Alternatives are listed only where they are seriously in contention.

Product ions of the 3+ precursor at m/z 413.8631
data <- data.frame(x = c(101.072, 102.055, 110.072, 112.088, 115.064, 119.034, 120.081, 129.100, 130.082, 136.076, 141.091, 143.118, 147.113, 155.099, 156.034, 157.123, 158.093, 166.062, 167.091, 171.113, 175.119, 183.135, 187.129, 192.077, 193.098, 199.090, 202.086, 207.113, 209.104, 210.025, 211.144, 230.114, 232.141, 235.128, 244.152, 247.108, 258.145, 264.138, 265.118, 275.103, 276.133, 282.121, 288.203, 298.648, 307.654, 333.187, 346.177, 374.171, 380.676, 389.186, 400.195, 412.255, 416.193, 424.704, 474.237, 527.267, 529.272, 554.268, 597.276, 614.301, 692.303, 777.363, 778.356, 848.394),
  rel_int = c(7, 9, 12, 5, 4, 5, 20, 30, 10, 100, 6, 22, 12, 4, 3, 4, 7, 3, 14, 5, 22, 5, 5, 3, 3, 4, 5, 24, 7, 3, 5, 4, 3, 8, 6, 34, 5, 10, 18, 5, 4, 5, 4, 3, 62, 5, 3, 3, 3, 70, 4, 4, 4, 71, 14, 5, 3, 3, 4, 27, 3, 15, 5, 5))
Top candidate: EYVAYSH(+57.02)TGR [90%]
Precursor mass error: -0.4 ppm
From protein: Endoplasmic reticulum-Golgi intermediate compartment protein 1 (ERGIC1, Q969X5)
Order taken from the database: E1-Y2
Fragment annotation: 102.055 a(1) | 110.072 imm(H) | 112.088 imm(R-NH3) | 136.076 imm(Y) | 143.118 internal VA-CO | 158.093 y(1)-NH3 | 171.113 internal VA | 175.119 y(1) | 232.141 y(2) | 264.138 y(4)++ | 265.118 a(2) | 275.103 b(2)-H2O | 282.121 internal SH(+57.02) | 298.648 y(5)-H2O++ | 307.654 y(5)++ | 333.187 y(3) | 374.171 b(3)-H2O | 380.676 y(6)-NH3++ | 389.186 y(6)++ | 416.193 y(7)-NH3++ | 424.704 y(7)++ | 474.237 y(8)++ | 527.267 y(4) | 597.276 y(5)-NH3 | 614.301 y(5) | 777.363 y(6) | 848.394 y(7)

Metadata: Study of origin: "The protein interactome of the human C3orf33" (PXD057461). Species sampled: Homo sapiens. Experimental condition: strain: U2OS; material: cells; genotype: stable expression of 3xFlag-tagged C3orf33; treatment: anti-Flag affinity purification; medium: DMEM high glucose with 10% FBS; extract: anti-Flag bead eluate (3xFlag peptide competition). Cleavage enzyme: trypsin. Measured on Q Exactive.